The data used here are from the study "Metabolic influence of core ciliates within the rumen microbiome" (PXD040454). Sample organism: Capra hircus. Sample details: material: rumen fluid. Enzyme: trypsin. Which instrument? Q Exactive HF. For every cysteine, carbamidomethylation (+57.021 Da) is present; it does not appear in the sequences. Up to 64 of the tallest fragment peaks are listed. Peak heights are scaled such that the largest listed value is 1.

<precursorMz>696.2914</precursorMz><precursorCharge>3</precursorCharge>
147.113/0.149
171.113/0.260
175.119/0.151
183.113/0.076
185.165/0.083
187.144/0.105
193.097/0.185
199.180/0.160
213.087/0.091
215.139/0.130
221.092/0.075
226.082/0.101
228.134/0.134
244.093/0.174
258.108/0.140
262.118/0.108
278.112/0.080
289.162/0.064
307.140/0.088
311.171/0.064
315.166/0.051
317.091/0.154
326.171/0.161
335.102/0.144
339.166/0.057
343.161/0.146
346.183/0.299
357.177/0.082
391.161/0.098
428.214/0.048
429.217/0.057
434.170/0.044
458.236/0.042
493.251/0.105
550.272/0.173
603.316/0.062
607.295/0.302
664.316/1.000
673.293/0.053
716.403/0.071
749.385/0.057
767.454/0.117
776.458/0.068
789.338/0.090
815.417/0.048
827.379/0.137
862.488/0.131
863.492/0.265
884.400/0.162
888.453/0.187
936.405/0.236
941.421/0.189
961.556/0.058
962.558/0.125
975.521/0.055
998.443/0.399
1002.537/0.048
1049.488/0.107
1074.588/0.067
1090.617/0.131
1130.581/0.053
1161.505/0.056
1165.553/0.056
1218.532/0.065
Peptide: SSCVSGFGSGYGGGYGGGFGGGR (fairly high, 90%)
Theoretical neutral mass: 2085.8599 Da
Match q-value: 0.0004
Peak labels:
ion	m/z
y1+	175.119
int GY-CO	193.097
int GY	221.092
int GFG	262.118
int GYG	278.112
y3+	289.162
b3-H2O+	317.091
b3+	335.102
y4+	346.183
b4+	434.170
y5+	493.251
y6+	550.272
y7+	607.295
y8+	664.316
y9+	827.379
y10+	884.400
y11+	941.421
y12+	998.443
y13+	1161.505
y14+	1218.532